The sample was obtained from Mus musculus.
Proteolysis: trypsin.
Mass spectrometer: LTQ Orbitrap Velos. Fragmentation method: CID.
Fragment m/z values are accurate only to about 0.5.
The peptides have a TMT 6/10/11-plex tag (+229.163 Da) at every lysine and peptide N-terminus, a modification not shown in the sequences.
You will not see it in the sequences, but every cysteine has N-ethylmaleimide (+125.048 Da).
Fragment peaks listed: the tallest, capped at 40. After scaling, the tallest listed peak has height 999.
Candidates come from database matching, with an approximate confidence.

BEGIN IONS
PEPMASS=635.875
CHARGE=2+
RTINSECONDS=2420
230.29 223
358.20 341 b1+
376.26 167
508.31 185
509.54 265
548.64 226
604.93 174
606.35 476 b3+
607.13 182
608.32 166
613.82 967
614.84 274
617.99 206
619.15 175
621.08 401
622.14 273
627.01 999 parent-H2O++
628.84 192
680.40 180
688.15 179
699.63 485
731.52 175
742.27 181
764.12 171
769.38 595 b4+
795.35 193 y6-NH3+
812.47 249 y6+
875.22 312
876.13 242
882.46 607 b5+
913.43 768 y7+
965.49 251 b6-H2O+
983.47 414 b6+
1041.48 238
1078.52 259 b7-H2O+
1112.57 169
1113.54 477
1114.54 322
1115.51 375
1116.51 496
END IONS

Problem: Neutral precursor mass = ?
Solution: 1269.735 Da; that is (m/z − 1.00728) times 2.

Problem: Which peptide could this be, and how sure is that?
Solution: QTFYLTLR (99%)

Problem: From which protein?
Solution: Transmembrane protein 186 (Tmem186, Q9CR76), residues 185 to 192.

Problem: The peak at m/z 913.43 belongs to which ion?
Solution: m/z 913.43 is labelled y7+, which refers to the last 7 residues (TFYLTLR), charge 1+.

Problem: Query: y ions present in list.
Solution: y6 and y7.